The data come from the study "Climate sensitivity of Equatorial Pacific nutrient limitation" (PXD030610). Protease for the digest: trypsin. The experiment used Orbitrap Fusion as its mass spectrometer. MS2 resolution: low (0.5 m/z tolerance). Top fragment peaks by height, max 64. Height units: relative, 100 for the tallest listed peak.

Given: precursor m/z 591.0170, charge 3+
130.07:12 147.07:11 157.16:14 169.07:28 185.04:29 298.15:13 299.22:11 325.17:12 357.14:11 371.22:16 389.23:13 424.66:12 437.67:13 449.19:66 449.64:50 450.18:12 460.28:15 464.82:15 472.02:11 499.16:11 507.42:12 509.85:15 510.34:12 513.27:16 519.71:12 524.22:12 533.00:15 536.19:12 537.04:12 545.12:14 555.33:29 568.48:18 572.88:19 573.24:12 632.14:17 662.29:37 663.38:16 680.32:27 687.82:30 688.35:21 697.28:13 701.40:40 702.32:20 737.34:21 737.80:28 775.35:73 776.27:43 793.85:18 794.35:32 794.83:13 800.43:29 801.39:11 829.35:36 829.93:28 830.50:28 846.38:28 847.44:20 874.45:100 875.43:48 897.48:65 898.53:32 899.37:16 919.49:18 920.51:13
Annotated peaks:
m/z 147.07: y1
m/z 701.40: y6
m/z 800.43: y7
m/z 897.48: y8
m/z 449.19: y8^2
m/z 555.33: y10^2
m/z 687.82: y12^2
m/z 737.34: y13^2
m/z 794.35: y14^2
m/z 829.35: y15^2
m/z 185.04: b2
m/z 298.15: b3
m/z 662.29: b6
m/z 775.35: b7
m/z 874.45: b8
m/z 437.67: b8^2
m/z 130.07: y1-17
m/z 663.38: b6 M+1
m/z 702.32: y6 M+1
m/z 776.27: b7 M+1
m/z 801.39: y7 M+1
m/z 875.43: b8 M+1
m/z 898.53: y8 M+1
Ranked matches:
#1 IALVQDLVPVLEQIAK + a sodium ion in place of a proton (+21.982 Da) (site open) - 90%